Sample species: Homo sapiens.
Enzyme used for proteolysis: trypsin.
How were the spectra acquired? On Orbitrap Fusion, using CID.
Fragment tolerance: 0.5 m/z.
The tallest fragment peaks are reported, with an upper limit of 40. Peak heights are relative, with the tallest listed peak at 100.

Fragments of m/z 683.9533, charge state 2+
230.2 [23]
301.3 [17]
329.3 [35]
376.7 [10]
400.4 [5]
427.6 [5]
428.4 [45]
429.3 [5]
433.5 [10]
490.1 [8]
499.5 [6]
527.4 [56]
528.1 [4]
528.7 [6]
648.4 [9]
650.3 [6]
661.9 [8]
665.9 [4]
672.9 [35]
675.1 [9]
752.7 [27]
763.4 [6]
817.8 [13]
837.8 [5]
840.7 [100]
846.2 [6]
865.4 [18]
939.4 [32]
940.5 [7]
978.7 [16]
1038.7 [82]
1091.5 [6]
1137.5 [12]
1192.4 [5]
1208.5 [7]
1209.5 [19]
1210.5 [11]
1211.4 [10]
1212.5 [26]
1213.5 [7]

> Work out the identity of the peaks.
840.7 → y7
1038.7 → y9
527.4 → b3
428.4 → b2
329.3 → b1
939.4 → y8
752.7 → b5
865.4 → b6
301.3 → a1
978.7 → b7
675.1 → prec-H2O++
940.5 → y8 iso1
499.5 → a3
400.4 → a2
429.3 → b2 iso1
837.8 → a6

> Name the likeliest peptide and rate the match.
1. (tmt)-VVVPQIIITR (0.99)